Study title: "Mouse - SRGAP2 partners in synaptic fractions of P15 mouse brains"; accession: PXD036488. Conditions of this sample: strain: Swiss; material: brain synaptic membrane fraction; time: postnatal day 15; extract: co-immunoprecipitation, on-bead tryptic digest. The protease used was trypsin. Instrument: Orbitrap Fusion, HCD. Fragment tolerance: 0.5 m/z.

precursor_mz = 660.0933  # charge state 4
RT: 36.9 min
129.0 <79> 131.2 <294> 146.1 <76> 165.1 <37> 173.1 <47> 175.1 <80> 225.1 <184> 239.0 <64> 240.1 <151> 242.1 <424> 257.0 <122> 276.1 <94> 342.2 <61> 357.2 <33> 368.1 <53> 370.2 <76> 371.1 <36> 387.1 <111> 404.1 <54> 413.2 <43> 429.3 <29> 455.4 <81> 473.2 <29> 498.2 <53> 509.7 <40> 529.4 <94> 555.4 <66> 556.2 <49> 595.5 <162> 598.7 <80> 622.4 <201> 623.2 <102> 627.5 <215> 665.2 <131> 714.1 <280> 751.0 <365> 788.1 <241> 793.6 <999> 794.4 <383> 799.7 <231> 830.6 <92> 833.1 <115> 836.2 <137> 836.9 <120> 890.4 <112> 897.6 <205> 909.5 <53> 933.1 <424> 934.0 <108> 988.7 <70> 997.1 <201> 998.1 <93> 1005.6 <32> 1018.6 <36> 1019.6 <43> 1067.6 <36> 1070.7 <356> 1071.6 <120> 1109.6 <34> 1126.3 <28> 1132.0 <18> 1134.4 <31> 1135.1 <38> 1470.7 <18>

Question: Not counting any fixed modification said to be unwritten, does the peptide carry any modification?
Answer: No, none.

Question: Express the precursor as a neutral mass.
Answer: M = (m/z − 1.00728) × 4 = 2636.344 Da.

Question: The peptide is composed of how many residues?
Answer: Residue count: 22.

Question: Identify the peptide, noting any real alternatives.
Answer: LQQQFQAESARLQAEHQDQLLR
Match confidence: near certain

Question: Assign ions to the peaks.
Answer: {"175.1": "y1", "225.1": "b2-NH3", "242.1": "b2", "342.2": "a3", "370.2": "b3", "387.1": "y6++ or b6++", "455.4": "y7++", "498.2": "b4", "529.4": "y4", "555.4": "y9++", "598.7": "y15+++", "622.4": "y16+++", "627.5": "b5-H2O or y5-NH3", "665.2": "y17+++", "714.1": "y18+++", "751.0": "y19-H2O+++", "793.6": "y20-H2O+++", "799.7": "y20+++", "833.1": "y14++", "897.6": "y15++", "909.5": "y7", "933.1": "y16++", "997.1": "y17++", "1070.7": "y18++", "1109.6": "y9"}

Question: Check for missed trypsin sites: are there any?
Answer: 1; cleavage was missed after R11.

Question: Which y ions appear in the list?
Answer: y1, y4, y7, y9, y14, y15, y16, y17, y18 and y20.

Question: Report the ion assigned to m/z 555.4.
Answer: m/z 555.4: y9++, the last 9 residues (AEHQDQLLR), charge 2+.

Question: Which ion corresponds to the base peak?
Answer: m/z 793.6 = y20-H2O+++; the last 20 residues (QQFQAESARLQAEHQDQLLR), charge 3+ after loss of water.